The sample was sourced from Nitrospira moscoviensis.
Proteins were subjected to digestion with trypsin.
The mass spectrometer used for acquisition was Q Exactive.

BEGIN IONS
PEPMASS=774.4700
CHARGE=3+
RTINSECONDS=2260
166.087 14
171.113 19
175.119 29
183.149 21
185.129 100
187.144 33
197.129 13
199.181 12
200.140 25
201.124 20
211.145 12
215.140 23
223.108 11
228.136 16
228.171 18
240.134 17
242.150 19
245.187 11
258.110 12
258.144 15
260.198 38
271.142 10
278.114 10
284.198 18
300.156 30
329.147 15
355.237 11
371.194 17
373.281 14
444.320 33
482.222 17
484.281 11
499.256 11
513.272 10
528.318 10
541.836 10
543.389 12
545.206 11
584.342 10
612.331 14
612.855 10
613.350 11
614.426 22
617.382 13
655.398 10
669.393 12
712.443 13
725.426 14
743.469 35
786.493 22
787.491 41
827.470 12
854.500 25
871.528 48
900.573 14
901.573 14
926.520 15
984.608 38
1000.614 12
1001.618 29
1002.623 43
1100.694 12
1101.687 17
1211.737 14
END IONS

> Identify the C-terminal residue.
K, lysine.

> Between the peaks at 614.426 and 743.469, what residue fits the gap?
It works out to 129.043, which fits glutamate (E) (residue mass 129.043).

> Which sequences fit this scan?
{"IAVKDGKIEGVNLLQEAVAILK": 0.99}

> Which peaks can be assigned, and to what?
{"185.129": "b2", "187.144": "y3²⁺", "242.150": "internal-AVA", "260.198": "y2", "271.142": "internal-GVN", "284.198": "b3", "300.156": "internal-IEG", "329.147": "internal-QEA", "355.237": "internal-LLQ", "371.194": "internal-LQE", "373.281": "y3", "444.320": "y4", "484.281": "internal-LLQE", "543.389": "y5", "584.342": "b6", "612.855": "b12²⁺", "614.426": "y6", "669.393": "b13²⁺", "712.443": "b7", "743.469": "y7", "871.528": "y8", "984.608": "y9", "1211.737": "y11"}

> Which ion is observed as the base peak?
m/z 185.129 is due to b2, that is, the first 2 residues (IA), charge 1+.